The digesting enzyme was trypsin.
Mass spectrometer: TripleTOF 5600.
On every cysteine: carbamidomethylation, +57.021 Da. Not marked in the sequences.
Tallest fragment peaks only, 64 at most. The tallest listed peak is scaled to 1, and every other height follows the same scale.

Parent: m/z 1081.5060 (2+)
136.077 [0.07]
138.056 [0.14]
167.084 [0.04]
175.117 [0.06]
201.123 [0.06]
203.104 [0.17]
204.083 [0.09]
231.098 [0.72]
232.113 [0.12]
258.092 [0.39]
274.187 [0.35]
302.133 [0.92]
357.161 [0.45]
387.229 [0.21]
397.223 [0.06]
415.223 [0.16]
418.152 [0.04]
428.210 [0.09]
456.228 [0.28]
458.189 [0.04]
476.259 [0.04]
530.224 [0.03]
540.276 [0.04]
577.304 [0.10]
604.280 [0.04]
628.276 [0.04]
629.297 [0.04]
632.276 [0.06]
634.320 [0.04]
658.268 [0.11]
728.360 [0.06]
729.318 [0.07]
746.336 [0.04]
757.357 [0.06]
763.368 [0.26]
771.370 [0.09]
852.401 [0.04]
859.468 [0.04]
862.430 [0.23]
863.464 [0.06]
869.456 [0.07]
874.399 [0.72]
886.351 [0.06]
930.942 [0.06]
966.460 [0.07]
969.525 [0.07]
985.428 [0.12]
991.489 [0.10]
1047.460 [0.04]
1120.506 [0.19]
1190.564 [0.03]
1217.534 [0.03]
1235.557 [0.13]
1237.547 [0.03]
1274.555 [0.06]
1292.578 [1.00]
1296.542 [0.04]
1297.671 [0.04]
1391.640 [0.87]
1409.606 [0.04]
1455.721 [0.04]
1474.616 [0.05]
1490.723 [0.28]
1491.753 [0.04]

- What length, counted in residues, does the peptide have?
  Number of residues: 19.

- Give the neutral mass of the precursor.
  The expression (m/z − 1.00728) × 2 evaluates to 2160.997 Da.

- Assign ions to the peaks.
  175.117 y1, 274.187 y2, 577.304 y5, 763.368 y6, 862.430 y7, 991.489 y8, 1120.506 y9, 1235.557 y10, 1292.578 y11, 1391.640 y12, 1490.723 y13, 874.399 y15^2, 930.942 y16^2, 966.460 y17^2, 231.098 b2, 302.133 b3, 415.223 b4, 771.370 b7, 746.336 y6-NH3, 1217.534 y10-H2O, 1274.555 y11-H2O, 203.104 a2, 258.092 internal PC, 357.161 internal PCV, 456.228 internal PCVV, 628.276 internal PCVVGD

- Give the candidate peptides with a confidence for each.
  TEAIPCVVGDEEVWTSDVR
Posterior probability: 0.99

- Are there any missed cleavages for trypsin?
  None.

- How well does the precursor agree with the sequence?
  The calculated m/z is 1081.5072, so the error is -1.1 ppm.

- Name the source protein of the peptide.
  Multifunctional fusion protein (A0A8D0W9Q0), residues 115 to 133 (not unique: other genes encoding it, 23).

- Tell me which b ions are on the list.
  b2, b3, b4 and b7.